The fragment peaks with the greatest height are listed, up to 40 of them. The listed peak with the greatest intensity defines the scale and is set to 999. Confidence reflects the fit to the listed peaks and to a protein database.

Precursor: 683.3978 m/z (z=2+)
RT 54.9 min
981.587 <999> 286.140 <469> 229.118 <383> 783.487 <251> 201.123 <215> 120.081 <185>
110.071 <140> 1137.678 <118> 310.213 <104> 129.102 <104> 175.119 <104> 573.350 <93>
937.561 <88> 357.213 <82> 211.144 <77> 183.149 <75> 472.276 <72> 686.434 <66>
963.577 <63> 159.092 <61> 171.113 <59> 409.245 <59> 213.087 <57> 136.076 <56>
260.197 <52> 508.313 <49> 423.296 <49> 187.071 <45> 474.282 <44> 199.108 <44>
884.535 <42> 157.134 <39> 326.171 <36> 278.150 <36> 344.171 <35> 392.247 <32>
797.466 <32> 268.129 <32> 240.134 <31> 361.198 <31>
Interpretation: VEGVPTPIVLWR (confidence 99%)
Mods: none | Error: -0.4 ppm | Intensity explained: 78% | Cleavages seen: 10 of 11 | Measured neutral mass: 1364.781 Da | Stretches of unproven order: V1-E2
Assigned peaks: 159.092 Imm-W | 171.113 internal PT-CO | 175.119 y1 | 183.149 internal PI-CO | 187.071 internal EG | 199.108 internal PT | 201.123 a2 | 211.144 internal PI | 229.118 b2 | 268.129 b3-H2O | 286.140 b3 | 310.213 internal PIV | 344.171 y2-NH3 | 361.198 y2 | 392.247 y6(2+) | 409.245 internal PTPI | 423.296 internal PIVL | 474.282 y3 | 508.313 internal PTPIV | 573.350 y4 | 686.434 y5 | 783.487 y6 | 884.535 y7 | 963.577 y8-H2O | 981.587 y8 | 1137.678 y10

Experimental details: The origin of the sample is Scylla paramamosain. Digestion was done with trypsin. Run on Orbitrap Fusion Lumos, fragmented with HCD.